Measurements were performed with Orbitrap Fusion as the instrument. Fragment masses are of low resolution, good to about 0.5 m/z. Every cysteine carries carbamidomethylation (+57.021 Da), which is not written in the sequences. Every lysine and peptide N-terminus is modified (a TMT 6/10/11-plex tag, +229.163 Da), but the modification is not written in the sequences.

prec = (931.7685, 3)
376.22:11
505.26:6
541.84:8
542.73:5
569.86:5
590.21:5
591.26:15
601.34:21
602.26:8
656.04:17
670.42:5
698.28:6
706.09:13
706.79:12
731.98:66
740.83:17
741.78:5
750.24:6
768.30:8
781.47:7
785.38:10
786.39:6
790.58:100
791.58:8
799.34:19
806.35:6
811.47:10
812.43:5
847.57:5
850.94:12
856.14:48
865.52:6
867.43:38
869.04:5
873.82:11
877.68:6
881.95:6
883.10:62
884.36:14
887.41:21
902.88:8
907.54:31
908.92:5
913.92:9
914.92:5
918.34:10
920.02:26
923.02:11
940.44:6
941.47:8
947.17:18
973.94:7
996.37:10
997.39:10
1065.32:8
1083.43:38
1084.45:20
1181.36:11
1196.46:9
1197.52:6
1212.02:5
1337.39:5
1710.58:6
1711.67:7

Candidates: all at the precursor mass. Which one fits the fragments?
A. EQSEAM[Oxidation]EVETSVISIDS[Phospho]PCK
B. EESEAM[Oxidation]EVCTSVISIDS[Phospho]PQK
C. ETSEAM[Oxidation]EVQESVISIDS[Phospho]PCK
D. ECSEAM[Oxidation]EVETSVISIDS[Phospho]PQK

D

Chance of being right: 99%
Interpreted peaks:
  376.22 y1
  591.26 b8²⁺
  601.34 y3
  602.26 y3 iso1
  670.42 y4-H3PO4
  706.09 b10²⁺
  740.83 b11-H2O²⁺
  768.30 y4
  785.38 y5-H3PO4
  786.39 y5-H3PO4 iso1
  790.58 b12-H2O²⁺
  799.34 b12²⁺
  806.35 b5
  856.14 b13²⁺ or y13²⁺
  996.37 y6
  1065.32 b7-NH3 or y7-H2O
  1083.43 y7
  1084.45 y7 iso1
  1181.36 b8
  1196.46 y8
  1197.52 y8 iso1
  1710.58 b13